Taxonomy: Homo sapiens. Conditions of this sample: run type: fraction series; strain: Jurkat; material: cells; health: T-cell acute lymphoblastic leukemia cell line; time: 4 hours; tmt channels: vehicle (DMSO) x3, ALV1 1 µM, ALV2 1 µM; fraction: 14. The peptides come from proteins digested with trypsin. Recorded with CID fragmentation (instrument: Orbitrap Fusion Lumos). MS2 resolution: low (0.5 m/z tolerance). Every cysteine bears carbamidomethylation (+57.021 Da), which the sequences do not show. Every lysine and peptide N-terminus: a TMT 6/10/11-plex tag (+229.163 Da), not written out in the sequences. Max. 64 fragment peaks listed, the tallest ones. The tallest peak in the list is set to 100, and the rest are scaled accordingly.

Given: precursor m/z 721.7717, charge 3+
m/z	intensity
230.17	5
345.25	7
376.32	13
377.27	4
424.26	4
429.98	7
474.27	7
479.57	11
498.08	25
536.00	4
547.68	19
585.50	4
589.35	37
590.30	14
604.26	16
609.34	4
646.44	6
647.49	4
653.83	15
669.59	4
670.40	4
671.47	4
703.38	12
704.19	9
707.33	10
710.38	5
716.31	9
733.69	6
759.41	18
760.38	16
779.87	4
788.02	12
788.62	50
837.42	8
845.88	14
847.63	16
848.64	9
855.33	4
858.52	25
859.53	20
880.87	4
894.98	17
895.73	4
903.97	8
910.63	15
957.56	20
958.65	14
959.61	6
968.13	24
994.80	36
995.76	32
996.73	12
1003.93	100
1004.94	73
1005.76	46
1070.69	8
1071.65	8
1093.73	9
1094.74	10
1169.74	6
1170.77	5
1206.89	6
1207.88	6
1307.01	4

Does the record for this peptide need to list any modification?
No, there is none to report.

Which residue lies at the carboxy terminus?
That is lysine (K).

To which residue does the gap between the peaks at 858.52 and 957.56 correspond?
Taking the difference yields 99.04, in agreement with valine (V), residue mass 99.07.

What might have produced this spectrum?
* DEDGLVVLVFNKK | near certain, 99%

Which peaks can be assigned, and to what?
b1 (345.25); y1 (376.32); y1 13C (377.27); y3 2+ (424.26); b6 2+ (429.98); b2 (474.27); b7 2+ (479.57); y4 2+ (498.08); b8 2+ (536.00); y5 2+ (547.68); b9 2+ (585.50); b3 (589.35); b3 13C (590.30); y6 2+ (604.26); b4 (646.44); y7 2+ (653.83); y8 2+ (703.38); y2 (733.69); b5 (759.41); y10 2+ (788.02); y11 2+ (845.88); y3 (847.63); y3 13C (848.64); b6 (858.52); b12 2+ (894.98); b7 (957.56); b7 13C (958.65); y4 (994.80); b8 (1070.69); y5 (1093.73); b9 (1169.74); b9 13C (1170.77); y6 (1206.89); y6 13C (1207.88)

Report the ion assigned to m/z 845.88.
The peak at m/z 845.88 is the ion y11 2+, which here means the last 11 residues (DGLVVLVFNKK), charge 2+.

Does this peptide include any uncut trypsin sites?
1, after K12.

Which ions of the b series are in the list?
b1, b2, b3, b4, b5, b6, b7, b8, b9 and b12.

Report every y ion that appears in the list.
y1, y2, y3, y4, y5, y6, y7, y8, y10 and y11.